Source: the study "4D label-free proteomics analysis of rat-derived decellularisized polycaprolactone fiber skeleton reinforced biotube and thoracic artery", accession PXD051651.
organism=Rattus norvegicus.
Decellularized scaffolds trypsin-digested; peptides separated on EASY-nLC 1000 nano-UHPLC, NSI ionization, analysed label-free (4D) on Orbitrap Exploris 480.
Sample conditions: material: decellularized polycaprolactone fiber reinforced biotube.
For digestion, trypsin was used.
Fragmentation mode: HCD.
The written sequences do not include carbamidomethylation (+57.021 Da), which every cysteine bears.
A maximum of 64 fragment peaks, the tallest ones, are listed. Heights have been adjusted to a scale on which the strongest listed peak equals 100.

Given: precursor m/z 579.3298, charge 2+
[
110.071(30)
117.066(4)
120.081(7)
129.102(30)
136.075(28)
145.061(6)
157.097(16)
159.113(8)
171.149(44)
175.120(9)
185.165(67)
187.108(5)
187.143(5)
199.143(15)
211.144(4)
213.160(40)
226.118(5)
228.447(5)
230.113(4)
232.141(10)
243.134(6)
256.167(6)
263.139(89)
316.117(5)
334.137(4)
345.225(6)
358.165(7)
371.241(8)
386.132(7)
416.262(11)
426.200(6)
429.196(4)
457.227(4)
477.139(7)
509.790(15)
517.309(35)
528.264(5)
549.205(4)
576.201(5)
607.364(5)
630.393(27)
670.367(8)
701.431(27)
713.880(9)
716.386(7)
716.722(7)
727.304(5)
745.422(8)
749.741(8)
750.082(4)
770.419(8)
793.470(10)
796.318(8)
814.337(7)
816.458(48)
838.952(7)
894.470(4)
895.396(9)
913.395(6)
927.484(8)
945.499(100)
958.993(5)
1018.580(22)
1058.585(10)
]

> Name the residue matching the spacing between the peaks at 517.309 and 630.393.
That is a gap of 113.084, so it matches leucine or isoleucine (L/I) (residue mass 113.084).

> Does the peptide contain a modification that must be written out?
None to report.

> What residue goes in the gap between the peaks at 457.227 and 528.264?
The spacing comes out at 71.037. That corresponds to alanine (A), residue mass 71.037.

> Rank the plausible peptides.
VLEDALTAIGR (prob. 99%)

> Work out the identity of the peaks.
y9 = 945.499; a2 = 185.165; y8 = 816.458; b2 = 213.160; y5 = 517.309; y6 = 630.393; y7 = 701.431; y4 = 416.262; y10 = 1058.585; y2 = 232.141; y1 = 175.120; y9-H2O = 927.484; int. LE = 243.134; y3 = 345.225; int. EDA = 316.117; b5 = 528.264; b4 = 457.227; int. LEDA = 429.196

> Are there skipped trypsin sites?
Missed sites: 0.

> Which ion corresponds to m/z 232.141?
What appears at m/z 232.141 is y2, namely the last 2 residues (GR), charge 1+.

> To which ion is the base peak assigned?
m/z 945.499 corresponds to y9, i.e. the last 9 residues (EDALTAIGR), charge 1+.

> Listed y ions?
y1, y2, y3, y4, y5, y6, y7, y8, y9 and y10.